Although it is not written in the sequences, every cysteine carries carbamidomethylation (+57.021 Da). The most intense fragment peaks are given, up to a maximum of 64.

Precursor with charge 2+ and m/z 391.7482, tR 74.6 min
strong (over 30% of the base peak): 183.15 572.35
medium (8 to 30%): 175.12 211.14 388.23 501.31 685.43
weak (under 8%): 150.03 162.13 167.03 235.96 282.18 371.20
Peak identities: 175.12 is y1; 501.31 is y4; 572.35 is y5; 685.43 is y6; 211.14 is b2; 282.18 is b3; 183.15 is a2
Candidates, best first:
1) PLANLVR	moderate
2) PIANLVR	very low

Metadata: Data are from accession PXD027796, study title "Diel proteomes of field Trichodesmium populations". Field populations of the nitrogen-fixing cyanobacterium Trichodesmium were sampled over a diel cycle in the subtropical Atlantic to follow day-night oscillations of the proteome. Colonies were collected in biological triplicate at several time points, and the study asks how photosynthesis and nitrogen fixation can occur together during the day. Sample details: organism: Trichodesmium; material: colonies of mixed morphology; setting: open ocean surface, subtropical Atlantic; extract: SDS protein extract, tryptic digest. The proteins had been digested by trypsin. Data acquired on Q Exactive HF.